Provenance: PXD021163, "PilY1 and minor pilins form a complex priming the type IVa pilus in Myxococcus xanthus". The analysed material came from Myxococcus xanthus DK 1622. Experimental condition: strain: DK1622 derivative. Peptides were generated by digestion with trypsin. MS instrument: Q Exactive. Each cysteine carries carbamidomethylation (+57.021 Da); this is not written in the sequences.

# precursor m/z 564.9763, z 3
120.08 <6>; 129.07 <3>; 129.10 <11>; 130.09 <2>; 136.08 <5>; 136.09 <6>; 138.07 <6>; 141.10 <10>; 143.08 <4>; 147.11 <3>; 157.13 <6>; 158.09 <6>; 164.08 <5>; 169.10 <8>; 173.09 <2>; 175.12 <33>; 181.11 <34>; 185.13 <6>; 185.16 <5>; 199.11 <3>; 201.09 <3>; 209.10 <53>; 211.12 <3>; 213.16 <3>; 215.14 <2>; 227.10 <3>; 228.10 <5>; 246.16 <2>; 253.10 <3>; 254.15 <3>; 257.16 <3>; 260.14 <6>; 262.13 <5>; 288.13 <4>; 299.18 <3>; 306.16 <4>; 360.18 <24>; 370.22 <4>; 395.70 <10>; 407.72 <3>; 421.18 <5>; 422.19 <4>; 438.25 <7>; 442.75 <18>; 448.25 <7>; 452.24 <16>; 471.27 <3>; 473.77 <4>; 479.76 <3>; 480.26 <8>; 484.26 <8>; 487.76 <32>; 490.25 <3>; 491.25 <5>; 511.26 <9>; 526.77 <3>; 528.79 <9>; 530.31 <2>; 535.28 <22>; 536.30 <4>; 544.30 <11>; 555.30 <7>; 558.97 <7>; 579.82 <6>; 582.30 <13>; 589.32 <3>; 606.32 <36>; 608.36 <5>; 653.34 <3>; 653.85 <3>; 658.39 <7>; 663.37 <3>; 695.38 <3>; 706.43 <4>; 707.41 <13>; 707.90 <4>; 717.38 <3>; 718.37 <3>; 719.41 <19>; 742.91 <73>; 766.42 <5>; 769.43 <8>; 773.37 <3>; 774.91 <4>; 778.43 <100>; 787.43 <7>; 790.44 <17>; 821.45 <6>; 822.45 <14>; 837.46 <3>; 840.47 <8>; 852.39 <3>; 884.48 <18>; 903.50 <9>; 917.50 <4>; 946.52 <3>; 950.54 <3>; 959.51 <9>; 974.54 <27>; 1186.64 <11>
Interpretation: HAAARPDALALASSSVR
Reliability: 99%
Modifications: none
Chemical formula: C71H121N25O23
Calculated mass: 1691.9067 Da
Error: +0.2 ppm
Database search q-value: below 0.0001
Protein's organism: Myxococcus xanthus
Neutral mass: 1691.907 Da
Order not fixed by the main ion series: A3-R5, P6-D7, S14-V16
Peak labels:
157.13	int(AL-CO)
158.09	y1-NH3
175.12	y1
181.11	a2
185.13	int(AL)
209.10	b2
257.16	y2-NH3
262.13	b3-H2O
299.18	int(AAR)
360.18	b7(2+)
370.22	int(AAAR)
395.70	b8(2+)
448.25	y4
452.24	b9(2+)
487.76	b10(2+)
490.25	b5-NH3
535.28	y5
536.30	y11-H2O(2+)
544.30	b11(2+)
558.97	precursor-H2O(3+)
579.82	b12(2+)
606.32	y6
663.37	y13-NH3(2+)
719.41	y7
742.91	y15(2+)
769.43	y16-H2O(2+)
773.37	b8-NH3
778.43	y16(2+)
790.44	y8
1186.64	y12